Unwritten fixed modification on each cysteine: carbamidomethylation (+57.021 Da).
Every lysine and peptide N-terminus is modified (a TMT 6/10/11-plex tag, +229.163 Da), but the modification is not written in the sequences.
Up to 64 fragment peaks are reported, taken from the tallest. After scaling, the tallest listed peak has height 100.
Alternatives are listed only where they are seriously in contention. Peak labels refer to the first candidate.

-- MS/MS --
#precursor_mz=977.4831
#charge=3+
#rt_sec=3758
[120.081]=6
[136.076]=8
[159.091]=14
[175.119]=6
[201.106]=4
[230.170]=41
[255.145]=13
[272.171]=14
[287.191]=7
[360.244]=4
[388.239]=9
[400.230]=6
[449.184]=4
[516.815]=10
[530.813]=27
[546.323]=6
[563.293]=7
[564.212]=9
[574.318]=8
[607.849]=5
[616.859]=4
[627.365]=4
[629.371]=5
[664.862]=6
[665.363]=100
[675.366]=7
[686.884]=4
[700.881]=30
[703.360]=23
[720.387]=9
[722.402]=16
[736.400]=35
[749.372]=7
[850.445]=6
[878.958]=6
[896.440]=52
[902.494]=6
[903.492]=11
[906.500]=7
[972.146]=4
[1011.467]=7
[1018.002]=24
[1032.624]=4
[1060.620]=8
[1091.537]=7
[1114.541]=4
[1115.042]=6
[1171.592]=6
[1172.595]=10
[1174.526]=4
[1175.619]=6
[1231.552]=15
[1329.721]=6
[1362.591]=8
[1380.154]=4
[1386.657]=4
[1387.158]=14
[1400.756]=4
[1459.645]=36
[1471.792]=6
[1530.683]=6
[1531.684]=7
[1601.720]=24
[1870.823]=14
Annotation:
  175.12 y1
  272.17 y2
  400.23 y3
  563.29 y4
  749.37 y5
  896.44 y6
  1011.47 y7
  1174.53 y8
  1231.55 y9
  1362.59 y10
  1459.65 y11
  1530.68 y12
  1601.72 y13
  1870.82 y16
  1114.54 y17(2+)
  287.19 b1
  388.24 b2
  574.32 b3
  703.36 b4
  1060.62 b5
  530.81 b5(2+)
  607.85 b7(2+)
  1329.72 b8
  665.36 b8(2+)
  1400.76 b9
  700.88 b9(2+)
  1471.79 b10
  736.40 b10(2+)
  850.45 b12(2+)
  878.96 b13(2+)
  1018.00 b15(2+)
  1091.54 b16(2+)
  255.15 y2-NH3
  360.24 a2
  546.32 a3
  675.37 a4
  1032.62 a5
  449.18 int(DFW)
  564.21 int(PMGYD)
  627.37 int(KPGD)
  120.08 imm(F)
  136.08 imm(Y)
  159.09 imm(W)
  230.17 whole tag
  1115.04 y17(2+)+i
  1531.68 y12+i
ID: GTWEKPGDAAPMGYDFWYQPR
Probability correct: 99%
Modifications: only the fixed ones; Chemical formula: C131[13C]8H194N30[15N]2O36S; Monoisotopic mass: 2929.4263 Da; Mass error: +0.4 ppm; Explained intensity: 83%; Backbone bonds with an ion: 19 of 20; Precursor neutral mass: 2929.427 Da; Order not shown by the fragments: P6-G7

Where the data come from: This sample is of Mus musculus origin. The sample: strain: C57BL/6N; sex: male and female mixed in TMT set. Proteins were subjected to digestion with trypsin. Spectra were acquired by HCD fragmentation; the instrument was Orbitrap Exploris 240.